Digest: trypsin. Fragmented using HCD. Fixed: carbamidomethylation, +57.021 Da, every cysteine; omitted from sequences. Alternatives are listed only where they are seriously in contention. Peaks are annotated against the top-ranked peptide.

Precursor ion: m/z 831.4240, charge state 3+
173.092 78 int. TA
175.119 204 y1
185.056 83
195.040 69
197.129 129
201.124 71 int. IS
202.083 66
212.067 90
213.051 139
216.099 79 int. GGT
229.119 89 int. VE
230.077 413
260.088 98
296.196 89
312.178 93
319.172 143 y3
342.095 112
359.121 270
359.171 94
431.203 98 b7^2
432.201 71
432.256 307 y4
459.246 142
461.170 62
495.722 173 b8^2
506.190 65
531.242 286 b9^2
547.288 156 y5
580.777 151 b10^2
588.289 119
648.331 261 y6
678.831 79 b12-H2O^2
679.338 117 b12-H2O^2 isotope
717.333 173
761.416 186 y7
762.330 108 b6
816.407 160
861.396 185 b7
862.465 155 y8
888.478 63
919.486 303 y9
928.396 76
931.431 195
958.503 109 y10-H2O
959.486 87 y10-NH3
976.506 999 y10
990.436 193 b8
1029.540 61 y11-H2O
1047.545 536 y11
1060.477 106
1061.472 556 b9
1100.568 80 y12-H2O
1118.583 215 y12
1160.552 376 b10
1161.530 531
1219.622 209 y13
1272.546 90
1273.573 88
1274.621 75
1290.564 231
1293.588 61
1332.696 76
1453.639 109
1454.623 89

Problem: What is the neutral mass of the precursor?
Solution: 2491.250 Da; that is (m/z − 1.00728) times 3.

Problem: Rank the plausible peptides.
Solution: KWDTCAVEAVLTAAGGTLTDISGR
Confidence in the match: very strong
Also possible: nothing close
Further peaks fit a co-eluting peptide: DNEFMTADNYETEDVEEFHR [z=3] - b2 (230.077) | y2 (312.178) | b3 (359.121) | y3 (459.246) | b4 (506.190) | y4 (588.289) | y5 (717.333) | y7 (931.431) | y8 (1060.477) | y10 (1290.564)